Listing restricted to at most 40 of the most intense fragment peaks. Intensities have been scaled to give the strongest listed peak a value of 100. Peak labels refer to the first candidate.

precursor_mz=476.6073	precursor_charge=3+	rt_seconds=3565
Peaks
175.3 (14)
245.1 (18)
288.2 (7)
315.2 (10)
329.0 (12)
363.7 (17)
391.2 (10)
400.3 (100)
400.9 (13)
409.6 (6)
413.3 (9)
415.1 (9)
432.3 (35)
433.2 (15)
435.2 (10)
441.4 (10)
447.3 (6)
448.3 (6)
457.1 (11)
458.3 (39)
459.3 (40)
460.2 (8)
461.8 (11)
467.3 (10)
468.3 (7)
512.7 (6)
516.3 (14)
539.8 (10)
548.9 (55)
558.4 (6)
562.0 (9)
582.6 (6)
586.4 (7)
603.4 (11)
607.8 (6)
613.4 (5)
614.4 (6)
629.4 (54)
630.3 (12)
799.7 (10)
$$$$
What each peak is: 175.3 (y1 +R); 288.2 (y2 +L); 603.4 (y5 +ESV); 400.3 (y7 2+ +PV); 457.1 (y8 2+ +I); 516.3 (b4); 629.4 (b5 +I); 315.2 (b5 2+); 363.7 (b6 2+ +P); 413.3 (b7 2+ +V); 586.4 (y5-NH3); 562.0 (b10-H2O 2+); 630.3 (b5 13C)
Peptide candidates:
* RLDMIPVESVLR: 0.98
PTMs: none; Elemental formula: C62H110N18O18S; Theoretical neutral mass: 1426.7966 Da; Precursor error: +2.4 ppm; Matched intensity: 43%; Backbone bonds with an ion: 6 of 11; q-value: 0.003; Observed mass: 1426.800 Da; Order not shown by the fragments: R1-M4, E8-V10

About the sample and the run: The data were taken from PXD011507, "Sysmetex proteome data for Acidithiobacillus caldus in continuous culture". Derived from Acidithiobacillus caldus. Experimental condition: strain: DSM 8584; genome: GCF_000175575.2; setting: axenic continuous culture, 38 °C; medium: Mackintosh basal salt medium with 5 mM potassium tetrathionate, pH 2.0. Digest: trypsin. Precursors were fragmented using CID; instrument: LTQ Orbitrap Elite. MS2 resolution: low (0.5 m/z tolerance).